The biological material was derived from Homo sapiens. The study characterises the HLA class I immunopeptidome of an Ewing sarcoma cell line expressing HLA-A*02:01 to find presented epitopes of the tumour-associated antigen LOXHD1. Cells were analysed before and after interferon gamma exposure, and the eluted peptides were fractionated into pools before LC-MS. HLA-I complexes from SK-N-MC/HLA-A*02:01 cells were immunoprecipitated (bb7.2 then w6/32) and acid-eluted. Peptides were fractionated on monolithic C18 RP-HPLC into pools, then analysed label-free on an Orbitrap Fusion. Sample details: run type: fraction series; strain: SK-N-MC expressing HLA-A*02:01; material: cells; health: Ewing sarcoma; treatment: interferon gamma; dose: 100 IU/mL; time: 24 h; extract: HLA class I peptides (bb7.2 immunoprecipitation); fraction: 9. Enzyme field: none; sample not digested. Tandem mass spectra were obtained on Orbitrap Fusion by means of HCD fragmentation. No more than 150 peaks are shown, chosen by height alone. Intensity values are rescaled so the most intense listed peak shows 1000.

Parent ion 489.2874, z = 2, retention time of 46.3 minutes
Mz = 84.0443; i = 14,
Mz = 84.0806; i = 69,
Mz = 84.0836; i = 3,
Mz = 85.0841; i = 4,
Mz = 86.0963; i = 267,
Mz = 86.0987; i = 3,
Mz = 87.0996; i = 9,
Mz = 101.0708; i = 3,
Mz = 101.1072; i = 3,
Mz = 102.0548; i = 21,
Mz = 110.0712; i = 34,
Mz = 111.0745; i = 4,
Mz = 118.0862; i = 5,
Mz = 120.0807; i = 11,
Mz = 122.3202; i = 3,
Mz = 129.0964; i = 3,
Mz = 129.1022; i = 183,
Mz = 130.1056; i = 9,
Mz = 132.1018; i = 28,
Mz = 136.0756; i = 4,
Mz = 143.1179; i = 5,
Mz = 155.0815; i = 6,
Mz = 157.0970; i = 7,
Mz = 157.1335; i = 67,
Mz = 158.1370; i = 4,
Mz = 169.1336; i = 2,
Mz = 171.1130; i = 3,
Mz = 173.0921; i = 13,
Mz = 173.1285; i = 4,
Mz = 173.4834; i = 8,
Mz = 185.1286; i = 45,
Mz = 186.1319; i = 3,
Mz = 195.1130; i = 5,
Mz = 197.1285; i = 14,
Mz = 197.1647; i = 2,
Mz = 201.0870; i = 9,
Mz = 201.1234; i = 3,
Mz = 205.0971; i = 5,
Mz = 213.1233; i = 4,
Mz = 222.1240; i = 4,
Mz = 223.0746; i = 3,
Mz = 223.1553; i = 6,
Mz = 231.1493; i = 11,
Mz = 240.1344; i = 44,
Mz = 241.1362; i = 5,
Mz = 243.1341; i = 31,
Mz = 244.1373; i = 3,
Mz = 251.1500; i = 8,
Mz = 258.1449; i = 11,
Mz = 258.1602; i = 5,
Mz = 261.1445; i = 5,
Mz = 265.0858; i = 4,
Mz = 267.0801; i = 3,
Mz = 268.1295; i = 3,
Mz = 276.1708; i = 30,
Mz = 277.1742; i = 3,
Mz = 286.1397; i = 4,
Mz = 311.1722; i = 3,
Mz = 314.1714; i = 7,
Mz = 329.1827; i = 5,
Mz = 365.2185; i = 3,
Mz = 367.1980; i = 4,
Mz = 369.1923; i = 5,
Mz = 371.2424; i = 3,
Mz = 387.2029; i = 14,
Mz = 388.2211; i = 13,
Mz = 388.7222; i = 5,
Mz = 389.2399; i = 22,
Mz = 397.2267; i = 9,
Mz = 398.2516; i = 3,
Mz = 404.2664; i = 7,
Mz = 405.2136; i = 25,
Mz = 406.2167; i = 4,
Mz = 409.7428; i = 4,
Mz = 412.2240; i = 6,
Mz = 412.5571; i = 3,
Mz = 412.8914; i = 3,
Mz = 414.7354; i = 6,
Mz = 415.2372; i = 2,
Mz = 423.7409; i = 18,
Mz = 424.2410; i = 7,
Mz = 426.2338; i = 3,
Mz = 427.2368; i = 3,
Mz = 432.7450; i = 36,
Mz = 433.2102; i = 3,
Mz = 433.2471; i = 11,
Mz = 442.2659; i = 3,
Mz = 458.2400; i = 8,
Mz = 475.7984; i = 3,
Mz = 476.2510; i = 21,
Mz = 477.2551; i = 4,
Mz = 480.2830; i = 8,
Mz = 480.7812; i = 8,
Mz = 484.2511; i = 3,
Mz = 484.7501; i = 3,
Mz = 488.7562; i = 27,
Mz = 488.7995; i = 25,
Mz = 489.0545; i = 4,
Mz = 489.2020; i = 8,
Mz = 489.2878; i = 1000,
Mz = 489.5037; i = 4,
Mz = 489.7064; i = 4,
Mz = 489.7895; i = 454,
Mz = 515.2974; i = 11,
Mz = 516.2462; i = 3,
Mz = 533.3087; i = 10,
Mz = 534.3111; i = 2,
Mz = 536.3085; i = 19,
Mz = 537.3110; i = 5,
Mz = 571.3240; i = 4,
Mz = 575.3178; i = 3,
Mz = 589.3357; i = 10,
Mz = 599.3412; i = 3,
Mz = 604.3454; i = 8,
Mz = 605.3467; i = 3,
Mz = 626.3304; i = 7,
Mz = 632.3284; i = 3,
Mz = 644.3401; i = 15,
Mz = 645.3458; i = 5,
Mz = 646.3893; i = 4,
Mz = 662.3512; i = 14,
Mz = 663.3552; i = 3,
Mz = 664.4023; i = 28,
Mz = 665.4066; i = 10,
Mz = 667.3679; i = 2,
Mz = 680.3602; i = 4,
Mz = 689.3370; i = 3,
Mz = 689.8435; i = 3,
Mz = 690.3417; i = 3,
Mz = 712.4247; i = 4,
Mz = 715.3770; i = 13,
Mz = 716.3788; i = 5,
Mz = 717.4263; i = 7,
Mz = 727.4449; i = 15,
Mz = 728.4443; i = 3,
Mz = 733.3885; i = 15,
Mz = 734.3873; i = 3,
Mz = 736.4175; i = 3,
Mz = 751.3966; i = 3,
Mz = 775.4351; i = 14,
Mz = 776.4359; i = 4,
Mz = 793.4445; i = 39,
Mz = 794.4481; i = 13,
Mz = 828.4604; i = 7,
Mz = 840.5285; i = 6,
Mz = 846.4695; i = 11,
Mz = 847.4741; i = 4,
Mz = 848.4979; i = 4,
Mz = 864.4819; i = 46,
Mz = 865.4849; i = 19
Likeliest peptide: LAEKFKEL
P(correct): 0.99
Formula: C46H76N10O13; Organism: Homo sapiens
Peak assignments: y1 132.1018; y2 261.1445; y3 389.2399; y4 536.3085; y5 664.4023; y6 793.4445; y6^2+ 397.2267; y7 864.4819; y7^2+ 432.7450; b2 185.1286; b3 314.1714; b4 442.2659; b5 589.3357; b6 717.4263; b7 846.4695; b7^2+ 423.7409; y2-18 243.1341; y5-18 646.3893; y6-18 775.4351; y6-18^2+ 388.2211; b4-17^2+ 213.1233; b5-18 571.3240; b7-18 828.4604; b7-18^2+ 414.7354; a2 157.1335; prec-18^2+ 480.2830; prec^2+ 489.2878; internal AE-28 173.0921; internal AE 201.0870; internal EK-18 240.1344; internal EK 258.1449; internal KF 276.1708; internal AEK-18 311.1722; internal AEK 329.1827; internal EKF-18 387.2029; internal KFK 404.2664; internal EKF 405.2136; internal AEKF 476.2510; internal EKFK 533.3087; imm(E-18) 84.0443; imm(K-17) 84.0806; imm(L/I) 86.0963; imm(K) 101.1072; imm(E) 102.0548; imm(F) 120.0807; imm(K-17) 13C 85.0841; imm(L/I) 13C 87.0996; a2 13C 158.1370; b2 13C 186.1319; internal EK-18 13C 241.1362; y2-18 13C 244.1373; internal KF 13C 277.1742; y6-18^2+ 13C 388.7222; internal EKF 13C 406.2167; b7-18^2+ 13C 415.2372; b7^2+ 13C 424.2410; y7^2+ 13C 433.2471; internal AEKF 13C 477.2551; prec-18^2+ 13C 480.7812; prec^2+ 13C 489.7895; internal EKFK 13C 534.3111; y4 13C 537.3110; y5 13C 665.4066; y6-18 13C 776.4359; y6 13C 794.4481; b7 13C 847.4741; y7 13C 865.4849